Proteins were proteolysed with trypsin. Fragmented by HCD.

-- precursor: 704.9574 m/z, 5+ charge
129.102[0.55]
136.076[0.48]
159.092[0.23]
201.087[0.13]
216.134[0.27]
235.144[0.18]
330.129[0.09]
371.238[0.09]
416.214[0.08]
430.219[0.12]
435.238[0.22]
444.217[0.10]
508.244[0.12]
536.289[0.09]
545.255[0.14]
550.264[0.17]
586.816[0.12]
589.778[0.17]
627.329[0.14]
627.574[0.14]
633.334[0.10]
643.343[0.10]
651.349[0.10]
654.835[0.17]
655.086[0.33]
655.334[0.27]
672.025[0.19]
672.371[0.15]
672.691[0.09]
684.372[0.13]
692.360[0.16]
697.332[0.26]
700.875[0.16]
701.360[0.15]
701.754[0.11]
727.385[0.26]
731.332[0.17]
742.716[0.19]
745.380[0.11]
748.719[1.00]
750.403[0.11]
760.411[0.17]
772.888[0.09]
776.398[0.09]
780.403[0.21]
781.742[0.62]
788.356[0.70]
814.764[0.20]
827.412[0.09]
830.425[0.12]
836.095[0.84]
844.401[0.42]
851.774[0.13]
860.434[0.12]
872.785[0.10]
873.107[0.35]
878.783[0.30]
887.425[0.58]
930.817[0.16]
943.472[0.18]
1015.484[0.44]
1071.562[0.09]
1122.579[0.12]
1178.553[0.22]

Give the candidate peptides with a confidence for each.
#1 SKAEEWGVQYVETSAKTRANVDKVFFDLM[Oxidation]R | very high

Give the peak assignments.
  136.076 Y immonium
  159.092 W immonium
  201.087 int(AE)
  216.134 b(2)+
  330.129 int(AEE)
  371.238 y(3)-CH4SO+
  416.214 b(4)+
  435.238 y(3)+
  444.217 b(8)++
  508.244 b(9)++
  536.289 y(8)++
  545.255 b(5)+
  550.264 y(4)+
  589.778 b(10)++
  633.334 y(5)-CH4SO+
  672.025 y(17)+++
  697.332 y(5)+
  701.360 prec-H2O^5
  731.332 b(6)+
  748.719 y(19)+++
  780.403 y(6)-CH4SO+
  781.742 y(20)+++
  788.356 b(7)+
  836.095 y(21)+++
  844.401 y(6)+
  878.783 y(22)+++
  887.425 b(8)+
  930.817 y(24)+++
  943.472 y(7)+
  1015.484 b(9)+
  1071.562 y(8)+
  1122.579 y(19)++
  1178.553 b(10)+

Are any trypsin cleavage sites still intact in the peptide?
Missed cleavage count: 4; located after K2, K16, R18 and K23.